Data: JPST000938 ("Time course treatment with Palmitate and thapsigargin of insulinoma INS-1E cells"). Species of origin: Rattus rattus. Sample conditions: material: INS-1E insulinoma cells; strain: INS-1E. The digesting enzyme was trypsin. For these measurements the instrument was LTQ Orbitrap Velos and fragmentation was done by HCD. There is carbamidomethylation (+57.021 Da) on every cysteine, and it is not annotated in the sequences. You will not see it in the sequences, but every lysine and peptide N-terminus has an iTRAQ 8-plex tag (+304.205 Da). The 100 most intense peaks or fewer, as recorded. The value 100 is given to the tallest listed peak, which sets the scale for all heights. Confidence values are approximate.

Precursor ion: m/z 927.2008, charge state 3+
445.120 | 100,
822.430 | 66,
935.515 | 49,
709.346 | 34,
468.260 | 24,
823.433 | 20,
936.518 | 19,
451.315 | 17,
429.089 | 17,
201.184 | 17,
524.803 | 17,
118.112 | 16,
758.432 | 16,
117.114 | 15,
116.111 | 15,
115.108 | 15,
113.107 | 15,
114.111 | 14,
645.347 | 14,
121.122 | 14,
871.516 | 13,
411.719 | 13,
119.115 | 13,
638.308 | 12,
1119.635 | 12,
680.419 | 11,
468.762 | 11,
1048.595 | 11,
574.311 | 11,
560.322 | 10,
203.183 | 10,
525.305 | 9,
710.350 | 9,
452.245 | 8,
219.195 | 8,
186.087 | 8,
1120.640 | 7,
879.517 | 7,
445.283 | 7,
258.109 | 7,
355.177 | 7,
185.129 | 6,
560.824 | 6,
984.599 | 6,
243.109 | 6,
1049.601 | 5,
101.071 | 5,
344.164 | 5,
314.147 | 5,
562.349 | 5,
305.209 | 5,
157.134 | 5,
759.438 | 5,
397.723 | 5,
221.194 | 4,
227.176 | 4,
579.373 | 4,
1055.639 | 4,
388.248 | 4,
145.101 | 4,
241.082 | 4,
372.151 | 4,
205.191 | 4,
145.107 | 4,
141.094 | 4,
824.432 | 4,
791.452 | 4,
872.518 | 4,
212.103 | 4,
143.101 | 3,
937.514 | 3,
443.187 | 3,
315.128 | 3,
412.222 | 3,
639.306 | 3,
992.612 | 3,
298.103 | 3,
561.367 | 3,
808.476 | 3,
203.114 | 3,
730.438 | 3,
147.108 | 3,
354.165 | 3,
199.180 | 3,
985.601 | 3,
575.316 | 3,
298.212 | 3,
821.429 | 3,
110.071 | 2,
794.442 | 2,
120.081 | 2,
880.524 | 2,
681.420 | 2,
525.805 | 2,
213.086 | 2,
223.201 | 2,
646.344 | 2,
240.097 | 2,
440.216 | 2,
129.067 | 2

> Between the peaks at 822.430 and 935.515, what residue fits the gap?
The separation is 113.085, consistent with leucine or isoleucine (L/I) at residue mass 113.084.

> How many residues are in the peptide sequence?
The peptide has 21 residues.

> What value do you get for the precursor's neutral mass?
The calculation (m/z − 1.00728) × 3 returns 2778.581 Da.

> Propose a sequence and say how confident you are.
M[+15.9949]ADAIILAIAGGQELLAQTQK, probability 99%

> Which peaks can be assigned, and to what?
y1 451.32, y2 579.37, y3 680.42, y4 808.48, y5 879.52, b1 452.25, b3 638.31, b4 709.35, b5 822.43, b6 935.52, b7 1048.60, b8 1119.64, y2-H2O 561.37, y2-NH3 562.35, y4-NH3 791.45, b3-CH4SO 574.31, b4-CH4SO 645.35, b5-CH4SO 758.43, b6-CH4SO 871.52, b7-CH4SO 984.60, b8-CH4SO 1055.64, a5 794.44, int. AGG 186.09, int. GGQ 243.11, int. ADA 258.11, int. AII 298.21, int. AGGQ 314.15, int. GQE 315.13, int. GGQE 372.15, Q immonium 101.07, cleaved tag 305.21, reporter ion 113.11, reporter ion 114.11, reporter ion 115.11, reporter ion 116.11, reporter ion 117.11, reporter ion 118.11, reporter ion 119.12, reporter ion 121.12, b3-CH4SO M+1 575.32, b3 M+1 639.31, b4-CH4SO M+1 646.34, y3 M+1 681.42, b4 M+1 710.35, b5-CH4SO M+1 759.44, b5 M+1 823.43, b5 M+2 824.43, b6-CH4SO M+1 872.52, y5 M+1 880.52, b6 M+1 936.52, b6 M+2 937.51, b7-CH4SO M+1 985.60, b7 M+1 1049.60, b8 M+1 1120.64

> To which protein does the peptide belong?
Protein transport protein Sec31A (Sec31a, Q9Z2Q1, Rattus norvegicus), residues 595 to 615.

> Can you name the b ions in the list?
b1, b3, b4, b5, b6, b7 and b8.

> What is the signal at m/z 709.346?
The signal at m/z 709.346 corresponds to b4, namely the first 4 residues (MADA), charge 1+.

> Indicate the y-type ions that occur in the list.
y1, y2, y3, y4 and y5.